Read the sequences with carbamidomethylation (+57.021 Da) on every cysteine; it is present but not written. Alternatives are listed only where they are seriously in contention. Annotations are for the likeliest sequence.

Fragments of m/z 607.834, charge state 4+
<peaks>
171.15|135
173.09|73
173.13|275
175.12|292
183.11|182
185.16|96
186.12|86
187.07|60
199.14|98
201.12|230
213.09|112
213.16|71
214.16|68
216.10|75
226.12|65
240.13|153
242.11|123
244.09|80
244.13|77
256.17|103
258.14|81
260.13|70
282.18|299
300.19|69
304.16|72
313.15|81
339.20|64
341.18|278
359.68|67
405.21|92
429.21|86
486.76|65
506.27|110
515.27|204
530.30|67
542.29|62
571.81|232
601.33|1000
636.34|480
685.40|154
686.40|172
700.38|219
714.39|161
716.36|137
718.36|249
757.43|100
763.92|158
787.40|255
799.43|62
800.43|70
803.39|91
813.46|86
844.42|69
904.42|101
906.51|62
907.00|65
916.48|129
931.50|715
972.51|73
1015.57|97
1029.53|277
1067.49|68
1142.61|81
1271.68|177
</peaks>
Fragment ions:
y1 +R: 175.12
y2 +E: 304.16
y3 +T: 405.21
y5 +PV: 601.33
y6 +D: 716.36
y7 +A: 787.40
y9 +GK: 972.51
y9²⁺: 486.76
y10 +G: 1029.53
y10²⁺: 515.27
y11 +L: 1142.61
y11²⁺: 571.81
y16²⁺: 813.46
y18²⁺ +GE: 906.51
b3 +SAT: 260.13
b9: 803.39
b10 +L: 916.48
b17²⁺: 757.43
y4-NH3²⁺: 244.13
b3-H2O: 242.11
b4-H2O: 313.15
b11-H2O²⁺: 506.27
int AT: 173.09
int SL-CO: 173.13
int SL-H2O: 183.11
int KG: 186.12
int GE: 187.07
int SL: 201.12
int DP: 213.09
int LGS-H2O: 240.13
int LGS: 258.14
Sequences that fit:
  SATASAKGELLGSLLGGKADPVTER	99%
PTMs: none; Chemical formula: C103H178N30O37; Share of listed intensity explained: 51%; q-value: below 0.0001; Order not shown by the fragments: S1-T3, A4-K7, G8-E9, L11-L14, P21-V22

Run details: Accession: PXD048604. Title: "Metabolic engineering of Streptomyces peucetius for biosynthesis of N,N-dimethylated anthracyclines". The biological material was derived from Streptomyces peucetius subsp. caesius. The enzyme used for digestion was trypsin. The instrument was Q Exactive HF, and the fragmentation method was HCD.